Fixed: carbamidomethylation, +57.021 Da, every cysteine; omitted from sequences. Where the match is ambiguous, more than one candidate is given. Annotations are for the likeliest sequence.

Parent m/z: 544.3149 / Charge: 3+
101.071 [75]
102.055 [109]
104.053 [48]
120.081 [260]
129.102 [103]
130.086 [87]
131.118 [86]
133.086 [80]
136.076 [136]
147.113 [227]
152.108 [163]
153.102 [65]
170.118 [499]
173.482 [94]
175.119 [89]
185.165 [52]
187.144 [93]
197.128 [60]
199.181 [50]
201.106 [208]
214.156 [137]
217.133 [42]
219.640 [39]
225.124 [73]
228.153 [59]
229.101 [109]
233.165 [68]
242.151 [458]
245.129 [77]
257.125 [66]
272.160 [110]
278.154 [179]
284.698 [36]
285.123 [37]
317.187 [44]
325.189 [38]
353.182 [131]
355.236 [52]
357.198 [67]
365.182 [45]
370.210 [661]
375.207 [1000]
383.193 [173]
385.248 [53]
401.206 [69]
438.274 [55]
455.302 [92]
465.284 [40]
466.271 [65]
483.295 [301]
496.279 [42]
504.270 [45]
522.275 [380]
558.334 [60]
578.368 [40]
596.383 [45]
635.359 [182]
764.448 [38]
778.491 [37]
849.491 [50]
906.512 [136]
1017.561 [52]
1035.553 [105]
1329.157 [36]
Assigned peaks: y1 +K = 147.113, y2 +M = 278.154, y3 +P = 375.207, y4 +F = 522.275, y5 +L = 635.359, y6 +K[hydroxyisobutyryl] = 849.491, y7 +G = 906.512, y8 +E = 1035.553, b2 +IQ = 242.151, b3 +Q = 370.210, b4 +I = 483.295, b5 +I = 596.383, y1-18 = 129.102, y1-17 = 130.086, y3-18 = 357.198, b2-17 = 225.124, b3-17 = 353.182, b4-18 = 465.284, b4-17 = 466.271, b5-18 = 578.368, a2 = 214.156, a4 = 455.302, int PM-28 = 201.106, int FP-28 = 217.133, int PM = 229.101, int FP = 245.129, int QQ = 257.125, int GK[hydroxyisobutyryl] = 272.160, int QII = 355.236, int EGK[hydroxyisobutyryl]-18 = 383.193, int GK[hydroxyisobutyryl]L = 385.248, int EGK[hydroxyisobutyryl] = 401.206, imm. Q = 101.071, imm. E = 102.055, imm. M = 104.053, imm. F = 120.081
Peptide: IQQIIEGK[hydroxyisobutyryl]LFPMK - 90%
Elemental formula: C76H127N17O20S
Monoisotopic mass: 1629.9164 Da
Precursor error: +4.0 ppm
Share of listed intensity explained: 73%
Precursor neutral mass: 1629.923 Da
Residues whose order the peaks leave open: I1-Q2

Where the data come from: Sample: Mus musculus. Proteins were subjected to digestion with trypsin. Spectra were acquired by HCD fragmentation; the instrument was Q Exactive Plus.